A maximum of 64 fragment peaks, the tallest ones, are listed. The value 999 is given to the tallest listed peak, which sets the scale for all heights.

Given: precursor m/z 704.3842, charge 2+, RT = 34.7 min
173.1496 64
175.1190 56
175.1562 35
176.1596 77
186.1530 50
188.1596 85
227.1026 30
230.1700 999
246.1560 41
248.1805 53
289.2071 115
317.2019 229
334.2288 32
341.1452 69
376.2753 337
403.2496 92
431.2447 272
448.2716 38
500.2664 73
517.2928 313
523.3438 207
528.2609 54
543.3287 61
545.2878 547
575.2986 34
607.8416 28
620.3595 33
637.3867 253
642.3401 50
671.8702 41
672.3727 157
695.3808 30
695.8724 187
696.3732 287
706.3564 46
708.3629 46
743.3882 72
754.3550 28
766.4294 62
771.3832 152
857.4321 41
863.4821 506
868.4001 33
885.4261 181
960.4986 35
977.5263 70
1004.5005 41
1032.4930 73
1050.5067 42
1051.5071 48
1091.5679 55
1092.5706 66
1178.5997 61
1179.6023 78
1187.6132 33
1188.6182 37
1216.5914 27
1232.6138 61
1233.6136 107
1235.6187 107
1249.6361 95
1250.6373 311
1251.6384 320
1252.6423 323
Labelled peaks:
376.2753: y1 +K(tmt)
523.3438: y2 +F
637.3867: y3 +N
766.4294: y4 +E
863.4821: y5 +P
977.5263: y6 +N
1091.5679: y7 +N
317.2019: b1 +(tmt)-S
431.2447: b2 +N
545.2878: b3 +N
642.3401: b4 +P
771.3832: b5 +E
885.4261: b6 +N
1032.4930: b7 +F
620.3595: y3-17
960.4986: y6-17
528.2609: b3-17
754.3550: b5-17
868.4001: b6-17
289.2071: a1
403.2496: a2
517.2928: a3
743.3882: a5
857.4321: a6
1004.5005: a7
695.3808: p-18^2+
695.8724: p-17^2+
227.1026: int. PE
341.1452: int. NPE
230.1700: tag ion
696.3732: p-17^2+ isotope
1092.5706: y7 isotope
Putative peptide: (tmt)-SNNPENFK(tmt)
Probability: 99%
Modified residues: a TMT 6/10/11-plex tag on the N-terminus and a TMT 6/10/11-plex tag on K8; Precursor mass error: -1.5 ppm; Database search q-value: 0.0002; Source protein: Golgi-localized, gamma-adaptin ear containing, ARF binding protein (Gga, Q9W329); Precursor neutral mass: 1406.754 Da; Residues the ladder does not order: none

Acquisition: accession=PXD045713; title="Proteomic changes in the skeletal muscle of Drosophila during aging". Sample origin: Drosophila melanogaster. Sample conditions: run type: fraction series; strain: w1118; material: thorax (skeletal muscle), male; mixed conditions: age 1 week and 8 weeks; fraction: 12. Proteins were cut into peptides with trypsin. Which instrument and fragmentation? Orbitrap Fusion and HCD.